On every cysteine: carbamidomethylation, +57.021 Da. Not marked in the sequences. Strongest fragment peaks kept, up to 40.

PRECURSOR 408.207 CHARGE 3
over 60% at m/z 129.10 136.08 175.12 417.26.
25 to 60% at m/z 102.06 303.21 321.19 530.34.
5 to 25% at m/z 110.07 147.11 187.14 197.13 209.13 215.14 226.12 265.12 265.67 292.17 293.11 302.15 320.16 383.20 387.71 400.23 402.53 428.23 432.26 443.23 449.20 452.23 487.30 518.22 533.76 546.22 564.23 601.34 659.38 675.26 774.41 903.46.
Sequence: (fo)-KYEDEINKR
How sure: high, 90%
Modified residues: formylation on the N-terminus
Theoretical neutral mass: 1221.5990 Da
Share of listed intensity explained: 86%
Identified fragments:
ion	m/z
immonium E	102.06
a1	129.10
immonium Y	136.08
y1	175.12
y3^2	209.13
int YE-CO	265.12
y4^2	265.67
a2	292.17
int YE	293.11
b2-H2O	302.15
y2	303.21
b2	320.16
y5-H2O^2	321.19
y6^2	387.71
y3-NH3	400.23
prec-NH3^3	402.53
y3	417.26
y7-H2O^2	443.23
b3	449.20
y7^2	452.23
y4	530.34
y8^2	533.76
b4-H2O	546.22
b4	564.23
y5	659.38
b5-H2O	675.26
y6	774.41
y7	903.46

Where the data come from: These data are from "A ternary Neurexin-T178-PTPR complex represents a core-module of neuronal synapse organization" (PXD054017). The study's record names Mus musculus and Rattus norvegicus. The sample was digested using trypsin.